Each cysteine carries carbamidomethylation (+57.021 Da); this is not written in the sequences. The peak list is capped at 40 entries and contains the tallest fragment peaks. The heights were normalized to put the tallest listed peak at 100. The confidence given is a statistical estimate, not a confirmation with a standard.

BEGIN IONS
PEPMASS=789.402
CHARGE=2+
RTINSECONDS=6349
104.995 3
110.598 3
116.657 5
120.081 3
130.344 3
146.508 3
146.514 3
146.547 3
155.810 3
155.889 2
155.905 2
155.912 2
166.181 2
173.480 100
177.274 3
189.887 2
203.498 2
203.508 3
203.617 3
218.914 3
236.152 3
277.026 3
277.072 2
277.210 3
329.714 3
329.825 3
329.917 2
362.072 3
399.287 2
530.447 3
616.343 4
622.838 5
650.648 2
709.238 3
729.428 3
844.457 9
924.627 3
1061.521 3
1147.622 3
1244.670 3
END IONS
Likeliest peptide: GEFPGFVDLGVIDGR
Probability: 90%
Mods: none
Formula: C72H108N18O22
Source protein: histidine kinase (DVU_2962, Q726Z4)
Location: 118-132
Residues the ladder does not order: G1-F3, G5-V7, G10-R15
Identified fragments: 120.081 Imm-F, 616.343 y6, 622.838 y12^2, 729.428 y7, 844.457 y8, 1147.622 y11, 1244.670 y12

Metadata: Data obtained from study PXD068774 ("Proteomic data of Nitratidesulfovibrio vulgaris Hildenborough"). The sample was taken from Nitratidesulfovibrio vulgaris str. Hildenborough. Sample conditions: strain: Hildenborough DSM 644; material: whole cell pellet; treatment: no sulfamethoxazole; dose: 0 µM; medium: hydrogen, acetate, sulfate; time: day 31, late stationary phase; extract: tryptic digest of crude extract. The digest was prepared with trypsin. Instrument used: Orbitrap Fusion. Fragmentation used: HCD.